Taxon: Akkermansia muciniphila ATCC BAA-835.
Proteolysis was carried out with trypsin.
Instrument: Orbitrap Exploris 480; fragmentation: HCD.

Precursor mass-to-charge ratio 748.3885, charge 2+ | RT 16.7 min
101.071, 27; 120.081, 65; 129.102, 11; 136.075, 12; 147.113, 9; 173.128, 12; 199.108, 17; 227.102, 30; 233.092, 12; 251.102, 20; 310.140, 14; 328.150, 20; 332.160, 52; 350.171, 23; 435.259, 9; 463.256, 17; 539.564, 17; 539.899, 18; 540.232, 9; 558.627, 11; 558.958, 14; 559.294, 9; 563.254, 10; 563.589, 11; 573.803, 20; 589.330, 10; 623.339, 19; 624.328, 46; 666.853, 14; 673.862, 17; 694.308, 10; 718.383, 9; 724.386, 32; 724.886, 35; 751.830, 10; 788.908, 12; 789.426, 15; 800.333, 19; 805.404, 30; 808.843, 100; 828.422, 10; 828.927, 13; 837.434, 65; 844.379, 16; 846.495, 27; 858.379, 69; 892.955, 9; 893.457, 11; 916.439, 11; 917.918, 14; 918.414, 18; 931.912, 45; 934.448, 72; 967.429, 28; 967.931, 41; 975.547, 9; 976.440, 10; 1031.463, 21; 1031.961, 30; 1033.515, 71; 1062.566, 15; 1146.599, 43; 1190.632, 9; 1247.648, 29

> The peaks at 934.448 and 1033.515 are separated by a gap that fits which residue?
Taking the difference yields 99.067, in agreement with valine (V), residue mass 99.068.

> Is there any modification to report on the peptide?
No, none to report.

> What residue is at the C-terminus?
K, that is, lysine.

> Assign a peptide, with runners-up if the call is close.
YSVLVESEKQADK (99%)

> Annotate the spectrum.
| m/z | ion |
|---|---|
| 101.071 | imm Q |
| 129.102 | y_1-H2O |
| 136.075 | imm Y |
| 147.113 | y_1 |
| 233.092 | b_2-H2O |
| 251.102 | b_2 |
| 332.160 | b_3-H2O |
| 350.171 | b_3 |
| 435.259 | a_4 |
| 463.256 | b_4 |
| 573.803 | y_10++ |
| 589.330 | y_5 |
| 623.339 | y_11++ |
| 666.853 | y_12++ |
| 805.404 | y_7 |
| 916.439 | y_8-H2O |
| 934.448 | y_8 |
| 1033.515 | y_9 |
| 1146.599 | y_10 |
Apparently also in the isolation window: NAEQQERHEQHGGDVFAQPETVGGASEGPFNKRK, charge 5, m/z 747.76; its peaks: y_7 846.495, y_9 1062.566, y_11 1190.632, y_12 1247.648